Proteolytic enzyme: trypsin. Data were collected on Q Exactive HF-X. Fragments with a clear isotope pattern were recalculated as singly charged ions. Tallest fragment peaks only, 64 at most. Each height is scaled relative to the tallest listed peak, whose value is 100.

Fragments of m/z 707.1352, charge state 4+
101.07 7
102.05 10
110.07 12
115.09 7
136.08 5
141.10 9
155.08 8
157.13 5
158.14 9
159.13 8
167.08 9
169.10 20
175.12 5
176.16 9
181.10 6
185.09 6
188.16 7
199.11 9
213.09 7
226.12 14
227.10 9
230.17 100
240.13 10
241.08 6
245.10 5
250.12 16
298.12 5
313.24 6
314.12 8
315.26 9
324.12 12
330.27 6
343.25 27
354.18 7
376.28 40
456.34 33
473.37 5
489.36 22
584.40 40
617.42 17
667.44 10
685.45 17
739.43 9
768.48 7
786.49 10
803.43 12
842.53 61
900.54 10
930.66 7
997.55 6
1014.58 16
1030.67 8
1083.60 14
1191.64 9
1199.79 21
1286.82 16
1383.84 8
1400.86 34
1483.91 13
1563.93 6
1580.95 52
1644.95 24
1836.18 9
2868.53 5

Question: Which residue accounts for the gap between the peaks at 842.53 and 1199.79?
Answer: Peak-to-peak difference 357.26; matches lysine (K) with a TMT 6/10/11-plex tag, residue mass 357.26.

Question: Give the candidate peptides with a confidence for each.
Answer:
#1 (+229.16)-LLQTTNNS(+79.97)PM(+15.99)NSK(+229.16)PQQIK(+229.16) - confident, 99%

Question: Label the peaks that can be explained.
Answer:
m/z 101.07: imm. Q
m/z 226.12: internal PQ
m/z 230.17: tag ion
m/z 245.10: internal PM(+15.99)
m/z 315.26: a1
m/z 343.25: b1
m/z 354.18: internal PQQ
m/z 376.28: y1
m/z 456.34: b2
m/z 489.36: y2
m/z 584.40: b3
m/z 617.42: y3
m/z 667.44: b4-H2O
m/z 685.45: b4
m/z 768.48: b5-H2O
m/z 786.49: b5
m/z 803.43: internal PM(+15.99)NSK(+229.16)
m/z 842.53: y5
m/z 900.54: b6
m/z 997.55: b7-NH3
m/z 1014.58: b7
m/z 1083.60: b8-H3PO4
m/z 1199.79: y6
m/z 1286.82: y7
m/z 1383.84: y8-NH3
m/z 1400.86: y8
m/z 1483.91: y9-CH4SO
m/z 1580.95: y10-CH4SO
m/z 1644.95: y10